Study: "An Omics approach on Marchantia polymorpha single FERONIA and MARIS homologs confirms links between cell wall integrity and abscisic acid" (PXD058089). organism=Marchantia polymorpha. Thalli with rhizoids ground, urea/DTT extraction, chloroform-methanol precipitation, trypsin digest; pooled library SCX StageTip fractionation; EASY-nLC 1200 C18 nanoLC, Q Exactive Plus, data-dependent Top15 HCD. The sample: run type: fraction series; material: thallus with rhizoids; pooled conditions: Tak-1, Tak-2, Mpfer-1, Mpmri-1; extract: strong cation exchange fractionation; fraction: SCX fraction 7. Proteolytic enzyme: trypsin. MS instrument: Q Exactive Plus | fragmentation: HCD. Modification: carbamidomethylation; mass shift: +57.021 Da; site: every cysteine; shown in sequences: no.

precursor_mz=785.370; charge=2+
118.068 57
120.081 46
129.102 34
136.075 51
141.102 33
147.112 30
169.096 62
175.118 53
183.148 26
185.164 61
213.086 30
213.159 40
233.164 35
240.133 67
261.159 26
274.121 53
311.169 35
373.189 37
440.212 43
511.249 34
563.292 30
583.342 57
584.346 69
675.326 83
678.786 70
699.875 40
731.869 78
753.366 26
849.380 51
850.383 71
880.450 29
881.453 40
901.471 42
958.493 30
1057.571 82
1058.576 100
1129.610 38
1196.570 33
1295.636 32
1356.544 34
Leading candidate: FLM[Oxidation]EGEINVENMK (confidence 30%); alternatively FLMEGEINVENM[Oxidation]K (confidence 25%)
Precursor neutral mass: 1568.725 Da
Fragment matches for the first candidate: {"120.081": "imm F", "233.164": "a2", "129.102": "y1-H2O", "147.112": "y1", "753.366": "parent-CH4SO^2", "261.159": "b2"}
Likely co-fragmented peptide: APAAEAPAGFTPPELK (2+), giving b2 169.096, b3 240.133, b4 311.169, b5 440.212, b6 511.249, y5 583.342